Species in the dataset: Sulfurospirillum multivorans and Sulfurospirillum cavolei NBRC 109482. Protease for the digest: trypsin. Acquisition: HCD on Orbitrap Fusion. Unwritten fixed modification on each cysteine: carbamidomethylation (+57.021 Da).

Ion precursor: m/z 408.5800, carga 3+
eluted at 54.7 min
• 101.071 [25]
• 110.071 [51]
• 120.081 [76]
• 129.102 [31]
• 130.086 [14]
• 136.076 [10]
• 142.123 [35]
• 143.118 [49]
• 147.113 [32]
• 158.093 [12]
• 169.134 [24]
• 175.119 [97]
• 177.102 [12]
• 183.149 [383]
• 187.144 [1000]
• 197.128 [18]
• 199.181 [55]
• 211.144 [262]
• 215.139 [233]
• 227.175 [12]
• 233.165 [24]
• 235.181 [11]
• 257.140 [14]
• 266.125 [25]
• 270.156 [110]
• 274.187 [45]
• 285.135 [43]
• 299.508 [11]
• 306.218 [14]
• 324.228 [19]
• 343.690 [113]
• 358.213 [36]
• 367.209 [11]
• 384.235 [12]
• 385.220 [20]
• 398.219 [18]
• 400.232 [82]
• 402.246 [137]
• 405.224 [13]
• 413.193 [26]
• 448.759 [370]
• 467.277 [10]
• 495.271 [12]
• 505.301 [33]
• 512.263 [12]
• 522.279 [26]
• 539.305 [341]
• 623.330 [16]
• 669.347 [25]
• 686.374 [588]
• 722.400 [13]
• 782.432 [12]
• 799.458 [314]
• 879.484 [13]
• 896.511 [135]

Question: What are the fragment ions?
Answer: 187.144 a2; 686.374 y5; 183.149 internal LP-CO; 448.759 y7 2+; 539.305 y4; 799.458 y6; 211.144 internal LP; 215.139 b2; 402.246 y3; 896.511 y7; 343.690 y5 2+; 270.156 y4 2+; 175.119 y1; 400.232 y6 2+; 120.081 F immonium; 199.181 internal LL-CO; 110.071 H immonium; 274.187 y2; 285.135 internal FH; 358.213 internal PLF; 505.301 y8 2+; 413.193 internal FHQ; 522.279 y4-NH3; 101.071 Q immonium; 266.125 internal HQ; 669.347 y5-NH3; 385.220 y3-NH3; 324.228 internal LLP; 398.219 internal LFH; 197.128 b2-H2O; 623.330 internal PLFHQ; 257.140 internal FH-CO; 879.484 y7-NH3; 722.400 internal PLFHQV; 782.432 y6-NH3; 158.093 y1-NH3; 495.271 internal PLFH; 384.235 y3-H2O; 512.263 internal FHQV; 227.175 internal LL; 299.508 y7 3+

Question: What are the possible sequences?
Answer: TLLPLFHQVR
Probability correct: 0.99
Runners-up: none found